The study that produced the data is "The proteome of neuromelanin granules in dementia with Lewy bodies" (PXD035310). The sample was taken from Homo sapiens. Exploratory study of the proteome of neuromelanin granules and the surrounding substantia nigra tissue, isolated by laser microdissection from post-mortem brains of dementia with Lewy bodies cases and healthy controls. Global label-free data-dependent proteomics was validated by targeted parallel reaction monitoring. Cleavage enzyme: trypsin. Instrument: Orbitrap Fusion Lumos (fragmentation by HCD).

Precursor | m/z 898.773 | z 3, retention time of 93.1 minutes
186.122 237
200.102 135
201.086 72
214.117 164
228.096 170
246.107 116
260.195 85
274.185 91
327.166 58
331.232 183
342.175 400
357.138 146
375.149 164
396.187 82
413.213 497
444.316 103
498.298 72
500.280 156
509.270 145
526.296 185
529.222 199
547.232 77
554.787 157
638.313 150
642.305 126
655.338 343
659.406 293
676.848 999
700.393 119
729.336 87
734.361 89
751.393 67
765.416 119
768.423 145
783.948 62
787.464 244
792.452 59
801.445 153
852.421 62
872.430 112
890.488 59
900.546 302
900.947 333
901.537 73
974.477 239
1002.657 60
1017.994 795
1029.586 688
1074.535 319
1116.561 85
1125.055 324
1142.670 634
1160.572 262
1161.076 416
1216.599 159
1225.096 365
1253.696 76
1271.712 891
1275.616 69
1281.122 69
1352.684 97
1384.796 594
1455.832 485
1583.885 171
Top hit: (+57.02)-STEATLSFGYLDPFPPEERPEVR (confidence 75%)
Neutral mass: 2693.297 Da
Annotated peaks:
186.122 237 n/a
200.102 135 n/a
201.086 72 n/a
214.117 164 n/a
228.096 170 b2-H2O
246.107 116 b2
260.195 85 n/a
274.185 91 y2
327.166 58 n/a
331.232 183 n/a
342.175 400 n/a
357.138 146 b3-H2O
375.149 164 b3
396.187 82 n/a
413.213 497 n/a
444.316 103 n/a
498.298 72 n/a
500.280 156 y4
509.270 145 n/a
526.296 185 n/a
529.222 199 b5-H2O
547.232 77 b5
554.787 157 y9 2+
638.313 150 n/a
642.305 126 b6-H2O
655.338 343 n/a
659.406 293 n/a
676.848 999 y11 2+
700.393 119 n/a
729.336 87 b7-H2O
734.361 89 y12 2+
751.393 67 n/a
765.416 119 n/a
768.423 145 n/a
783.948 62 n/a
787.464 244 n/a
792.452 59 n/a
801.445 153 n/a
852.421 62 n/a
872.430 112 y14 2+
890.488 59 n/a
900.546 302 n/a
900.947 333 y15 2+
901.537 73 n/a
974.477 239 y16 2+
1002.657 60 n/a
1017.994 795 y17 2+
1029.586 688 n/a
1074.535 319 y18 2+
1116.561 85 n/a
1125.055 324 y19 2+
1142.670 634 n/a
1160.572 262 y20 2+
1161.076 416 y20 2+ M+1
1216.599 159 n/a
1225.096 365 y21 2+
1253.696 76 n/a
1271.712 891 n/a
1275.616 69 y22 2+
1281.122 69 n/a
1352.684 97 y11
1384.796 594 n/a
1455.832 485 n/a
1583.885 171 n/a